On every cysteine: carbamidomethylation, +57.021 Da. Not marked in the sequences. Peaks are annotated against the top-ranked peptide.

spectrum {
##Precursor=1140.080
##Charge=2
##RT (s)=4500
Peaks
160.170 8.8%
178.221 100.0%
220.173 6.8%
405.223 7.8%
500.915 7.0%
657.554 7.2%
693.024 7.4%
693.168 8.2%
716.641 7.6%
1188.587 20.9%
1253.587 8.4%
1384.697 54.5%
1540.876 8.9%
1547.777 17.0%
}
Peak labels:
y9	1188.587
y11	1384.697
y12	1547.777
Possible identities:
1) IIDINYYPVPEACLSNK(gg)R	60%
Neutral mass: 2278.145 Da

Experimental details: The sample was sourced from Homo sapiens. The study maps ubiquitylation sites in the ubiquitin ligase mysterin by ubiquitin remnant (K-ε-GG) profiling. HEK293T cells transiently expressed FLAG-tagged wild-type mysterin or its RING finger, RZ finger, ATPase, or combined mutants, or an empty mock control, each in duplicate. Sample conditions: strain: HEK293T; material: cells; genotype: mysterin RING finger mutant (H4014N) overexpression; extract: K-ε-GG ubiquitin remnant peptide enrichment. The protease used was trypsin. Spectra were recorded on Orbitrap Fusion Lumos using HCD fragmentation.